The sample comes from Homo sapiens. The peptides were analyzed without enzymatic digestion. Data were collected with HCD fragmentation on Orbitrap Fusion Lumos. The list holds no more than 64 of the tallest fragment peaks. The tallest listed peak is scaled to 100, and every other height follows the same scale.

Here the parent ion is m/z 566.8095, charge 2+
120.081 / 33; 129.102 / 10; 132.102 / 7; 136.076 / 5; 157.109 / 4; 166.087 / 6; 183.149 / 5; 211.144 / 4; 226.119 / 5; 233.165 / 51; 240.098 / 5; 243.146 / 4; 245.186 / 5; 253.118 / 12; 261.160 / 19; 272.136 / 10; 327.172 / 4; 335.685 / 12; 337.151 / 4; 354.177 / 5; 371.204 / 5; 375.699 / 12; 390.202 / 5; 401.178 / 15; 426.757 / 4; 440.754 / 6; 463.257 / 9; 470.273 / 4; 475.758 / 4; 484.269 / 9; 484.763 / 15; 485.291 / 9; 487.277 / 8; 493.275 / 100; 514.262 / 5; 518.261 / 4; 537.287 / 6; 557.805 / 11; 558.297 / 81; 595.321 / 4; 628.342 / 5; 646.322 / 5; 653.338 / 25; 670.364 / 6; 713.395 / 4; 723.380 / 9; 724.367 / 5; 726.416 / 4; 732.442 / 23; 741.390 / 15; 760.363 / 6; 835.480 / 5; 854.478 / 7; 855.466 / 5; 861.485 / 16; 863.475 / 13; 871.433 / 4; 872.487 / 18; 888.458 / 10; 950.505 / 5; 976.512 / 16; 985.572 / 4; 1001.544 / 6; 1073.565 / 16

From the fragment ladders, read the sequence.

The precursor, m/z 566.8095 with charge state 2+, has neutral mass 1131.604 Da.

Start at 19.018 (water plus a proton) and follow the y series from the C-terminus:
y1 166.087: +147.069 = F
y2 253.118: +87.031 = S
y4 463.257: +210.139 = a gap that fits L/I + P (order open)
y6 732.442: +269.185 = a gap that fits L/I + R (order open)
y7 861.485: +129.043 = E
y8 976.512: +115.027 = D
Between the last y ion and the whole peptide (MH+): 156.10 = R

b ions: N-terminus first, starting mass one proton (1.007):
b2 272.136: +271.129 = a gap that fits D + R (order open)
b3 401.178: +129.042 = E
b4 514.262: +113.084 = L/I
b5 670.364: +156.102 = R

These steps get as far as RDELR{210.139}SF, leaving the gaps open. I and L are not distinguished.

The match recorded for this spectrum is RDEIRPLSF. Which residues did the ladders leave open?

210.139 = PL (calculated 210.137)
Peptide mass: 1131.604 Da (calculated).

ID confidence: very strong, 99%
Labelled peaks: immonium F (120.081), y1 (166.087), internal-PL-CO (183.149), internal-PL (211.144), y2 (253.118), b2 (272.136), b5-NH3 2+ (327.172), b5 2+ (335.685), b6-NH3 2+ (375.699), b3 (401.178), b7 2+ (440.754), y4 (463.257), b8-NH3 2+ (475.758), b8 2+ (484.269), b4 (514.262), parent-H2O 2+ (557.805), parent-NH3 2+ (558.297), b5-NH3 (653.338), b5 (670.364), y6 (732.442), y7 (861.485), b7-NH3 (863.475), b8-NH3 (950.505), y8 (976.512)
Apparently also in the isolation window: FLEQQNKLL (2+, m/z 566.82): y1 (132.102), y2 (245.186), b2 (261.160), b3 (390.202), b4 (518.261), b5 (646.322), b6 (760.363), y7 (872.487), b7 (888.458), y8 (985.572), b8 (1001.544)